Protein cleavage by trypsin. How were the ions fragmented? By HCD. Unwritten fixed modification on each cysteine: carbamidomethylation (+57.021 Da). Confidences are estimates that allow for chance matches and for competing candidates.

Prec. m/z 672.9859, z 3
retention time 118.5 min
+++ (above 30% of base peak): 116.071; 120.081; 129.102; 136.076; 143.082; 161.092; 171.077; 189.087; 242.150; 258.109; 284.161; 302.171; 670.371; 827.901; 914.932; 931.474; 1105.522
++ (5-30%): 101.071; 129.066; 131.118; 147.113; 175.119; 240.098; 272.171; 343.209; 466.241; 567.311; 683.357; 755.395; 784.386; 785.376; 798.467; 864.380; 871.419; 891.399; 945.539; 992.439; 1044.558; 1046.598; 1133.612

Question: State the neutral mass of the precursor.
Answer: That works out to 2015.936 Da: (m/z − 1.00728) × 3.

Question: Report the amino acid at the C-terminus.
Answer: R, that is, arginine.

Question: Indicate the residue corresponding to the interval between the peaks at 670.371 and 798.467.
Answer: It works out to 128.096, which fits lysine (K) (residue mass 128.095).

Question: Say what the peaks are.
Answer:
* 120.081 = F immonium
* 161.092 = a2
* 171.077 = b2-H2O
* 175.119 = y1
* 189.087 = b2
* 258.109 = b3-H2O
* 272.171 = y2
* 343.209 = y3
* 567.311 = y10^2
* 670.371 = y6
* 683.357 = y12^2
* 784.386 = y14^2
* 798.467 = y7
* 827.901 = y15^2
* 864.380 = b17-H2O^2
* 871.419 = y16^2
* 914.932 = y17^2
* 945.539 = y8
* 1133.612 = y10

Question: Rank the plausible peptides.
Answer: STSSSSDTMSTFKPMVAPR
P(correct): 99%